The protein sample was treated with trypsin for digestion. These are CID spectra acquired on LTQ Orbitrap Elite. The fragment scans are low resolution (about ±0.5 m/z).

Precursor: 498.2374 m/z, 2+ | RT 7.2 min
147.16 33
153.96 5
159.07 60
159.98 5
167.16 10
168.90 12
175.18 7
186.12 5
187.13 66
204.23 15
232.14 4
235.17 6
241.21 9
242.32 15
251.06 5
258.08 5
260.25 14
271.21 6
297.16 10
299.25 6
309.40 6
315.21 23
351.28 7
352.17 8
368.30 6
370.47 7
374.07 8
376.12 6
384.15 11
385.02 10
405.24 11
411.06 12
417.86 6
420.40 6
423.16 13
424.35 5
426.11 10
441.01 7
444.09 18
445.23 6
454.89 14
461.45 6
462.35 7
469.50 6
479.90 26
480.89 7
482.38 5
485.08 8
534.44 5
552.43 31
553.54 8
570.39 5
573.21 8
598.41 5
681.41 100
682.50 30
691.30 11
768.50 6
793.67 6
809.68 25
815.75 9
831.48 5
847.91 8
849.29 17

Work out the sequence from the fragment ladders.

For the precursor at m/z 498.2374 in charge state 2+, the neutral mass is 994.460 Da.

With water plus a proton (19.018) as the starting point, the y ladder from the C-terminus reads:
y1 147.16: +128.14 = K/Q
y2 260.25: +113.09 = L/I
y3 423.16: +162.91 = Y
y4 552.43: +129.27 = E
y5 681.41: +128.98 = E
y6 809.68: +128.27 = K/Q
From the last y ion to the intact peptide (MH+): 185.79 = a gap consistent with W, or A + D, or E + G, or S + V

Starting from a proton (1.007), the b series reads from the N-terminus:
b ion 187.13: +186.12 = a gap consistent with W, or A + D, or E + G, or S + V
b ion 315.21: +128.08 = K/Q
b ion 444.09: +128.88 = E
b ion 573.21: +129.12 = E
b ion 849.29: +276.08 = a gap consistent with E + F, or E + M(+15.99), or L/I + Y
End of the b ladder to MH+ - H2O: 128.17 = K/Q

Putting the steps together: [186.12](K/Q)EEYL(K/Q). This is not a full sequence. L is written for L/I.

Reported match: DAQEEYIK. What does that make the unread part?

- DA: calculated 186.064, observed 186.12
Total: 994.461 Da calculated, 994.460 Da from the precursor.

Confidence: 0.99
Peak annotations:
* 147.16 = y1
* 159.07 = a2
* 187.13 = b2
* 242.32 = y2-H2O
* 260.25 = y2
* 297.16 = b3-H2O
* 315.21 = b3
* 405.24 = y3-H2O or y6^2
* 423.16 = y3
* 424.35 = y3 13C
* 426.11 = b4-H2O
* 444.09 = b4
* 445.23 = b4 13C
* 534.44 = y4-H2O
* 552.43 = y4
* 553.54 = y4 13C
* 573.21 = b5
* 681.41 = y5
* 682.50 = y5 13C
* 809.68 = y6
* 831.48 = b7-H2O
* 849.29 = b7